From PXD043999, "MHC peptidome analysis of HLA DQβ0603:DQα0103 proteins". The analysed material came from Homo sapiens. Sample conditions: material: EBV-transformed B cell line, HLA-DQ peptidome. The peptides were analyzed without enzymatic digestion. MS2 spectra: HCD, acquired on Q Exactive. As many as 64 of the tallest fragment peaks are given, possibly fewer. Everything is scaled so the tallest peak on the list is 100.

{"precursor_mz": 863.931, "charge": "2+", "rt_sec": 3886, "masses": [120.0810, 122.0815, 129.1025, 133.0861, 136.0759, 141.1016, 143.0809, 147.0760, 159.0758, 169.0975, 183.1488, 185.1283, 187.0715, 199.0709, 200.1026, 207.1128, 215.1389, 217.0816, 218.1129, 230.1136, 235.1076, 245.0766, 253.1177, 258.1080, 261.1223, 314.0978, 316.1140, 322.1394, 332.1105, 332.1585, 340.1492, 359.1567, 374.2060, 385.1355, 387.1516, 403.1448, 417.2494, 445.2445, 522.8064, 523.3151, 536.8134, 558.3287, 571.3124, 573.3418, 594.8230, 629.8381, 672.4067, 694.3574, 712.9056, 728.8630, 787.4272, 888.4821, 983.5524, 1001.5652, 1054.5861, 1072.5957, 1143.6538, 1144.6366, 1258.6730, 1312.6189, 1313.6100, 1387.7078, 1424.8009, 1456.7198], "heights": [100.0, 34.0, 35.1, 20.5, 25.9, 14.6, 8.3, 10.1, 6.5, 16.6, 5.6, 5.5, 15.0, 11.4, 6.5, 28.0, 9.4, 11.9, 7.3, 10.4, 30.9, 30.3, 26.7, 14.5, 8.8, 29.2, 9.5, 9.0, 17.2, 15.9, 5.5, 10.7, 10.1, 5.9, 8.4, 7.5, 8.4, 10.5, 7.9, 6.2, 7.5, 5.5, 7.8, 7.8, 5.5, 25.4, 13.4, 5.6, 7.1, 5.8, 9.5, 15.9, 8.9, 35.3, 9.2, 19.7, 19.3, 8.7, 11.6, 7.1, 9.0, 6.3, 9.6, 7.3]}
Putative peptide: APYLKVDTIAADESFS - secure
Mods: none | Elemental formula: C78H119N17O27 | Calculated mass: 1725.8461 Da | Intensity explained: 73% | Bond coverage: 13 of 15 | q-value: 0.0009 | Protein match: Ephrin type-B receptor 1 (EPHB1, P54762) | Residues: 132-147 | Order not shown by the fragments: A1-P2, F15-S16
Ions assigned:
120.0810: imm(F)
1001.5652: b9
235.1076: y2-H2O
245.0766: internal DE
314.0978: internal DES-H2O
253.1177: y2
136.0759: imm(Y)
629.8381: b12²⁺
1072.5957: b10
1143.6538: b11
332.1105: internal DES
169.0975: b2
332.1585: b3
888.4821: b8
187.0715: internal AD
141.1016: a2
258.1080: internal AAD
672.4067: b6
217.0816: internal DT
1258.6730: b12
199.0709: internal DT-H2O
445.2445: b4
374.2060: internal PYL
316.1140: internal ADE
787.4272: b7
215.1389: internal TI
1054.5861: b10-H2O
322.1394: y3-H2O
983.5524: b9-H2O
261.1223: internal PY
387.1516: internal AADE
417.2494: a4
143.0809: internal AA
573.3418: b5
536.8134: b10²⁺
403.1448: internal ADES
1456.7198: b14-H2O
159.0758: internal AD-CO
1387.7078: b13
728.8630: b14-H2O²⁺
694.3574: b13²⁺
340.1492: y3
185.1283: internal IA